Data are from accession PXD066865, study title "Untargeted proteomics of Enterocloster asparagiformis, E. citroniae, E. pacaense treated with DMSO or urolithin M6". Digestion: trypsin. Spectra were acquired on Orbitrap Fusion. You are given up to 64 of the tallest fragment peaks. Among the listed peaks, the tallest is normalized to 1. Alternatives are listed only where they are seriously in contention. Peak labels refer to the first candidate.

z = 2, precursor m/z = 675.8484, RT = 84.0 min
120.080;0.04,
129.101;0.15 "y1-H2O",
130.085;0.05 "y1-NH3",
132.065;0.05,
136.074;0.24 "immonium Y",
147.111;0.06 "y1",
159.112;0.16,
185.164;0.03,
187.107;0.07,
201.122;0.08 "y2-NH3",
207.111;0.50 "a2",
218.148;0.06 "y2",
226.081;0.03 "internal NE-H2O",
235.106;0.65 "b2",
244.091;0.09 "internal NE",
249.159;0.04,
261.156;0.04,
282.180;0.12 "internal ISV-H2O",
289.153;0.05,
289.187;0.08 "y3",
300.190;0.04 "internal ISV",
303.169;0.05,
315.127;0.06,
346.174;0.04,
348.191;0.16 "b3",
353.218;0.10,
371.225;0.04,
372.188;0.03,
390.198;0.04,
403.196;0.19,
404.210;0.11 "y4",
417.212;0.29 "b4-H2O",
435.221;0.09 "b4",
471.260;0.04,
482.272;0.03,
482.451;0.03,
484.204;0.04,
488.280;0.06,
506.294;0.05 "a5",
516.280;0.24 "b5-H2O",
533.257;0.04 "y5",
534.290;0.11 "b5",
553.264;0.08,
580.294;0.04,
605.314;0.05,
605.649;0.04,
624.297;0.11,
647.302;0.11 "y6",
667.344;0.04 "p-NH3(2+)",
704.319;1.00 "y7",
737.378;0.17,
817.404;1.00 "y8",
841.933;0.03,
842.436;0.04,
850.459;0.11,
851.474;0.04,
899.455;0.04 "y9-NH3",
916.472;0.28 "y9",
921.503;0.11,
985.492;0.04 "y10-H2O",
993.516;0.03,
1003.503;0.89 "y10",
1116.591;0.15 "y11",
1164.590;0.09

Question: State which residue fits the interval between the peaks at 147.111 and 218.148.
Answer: With a residue mass of 71.037, alanine (A) matches the gap of 71.037.

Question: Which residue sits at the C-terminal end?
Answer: Residue: lysine (K).

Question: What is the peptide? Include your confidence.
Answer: AYISVLGNEDAAK
Est. probability: 99%
Another precursor seems to contribute: SVNEAILAYENK, 2+, precursor 675.85. Ions: 187.107 [b2]; 261.156 [y2]; 390.198 [y3]; 553.264 [y4]; 624.297 [y5]; 737.378 [y6]; 850.459 [y7]; 921.503 [y8]; 1164.590 [y10]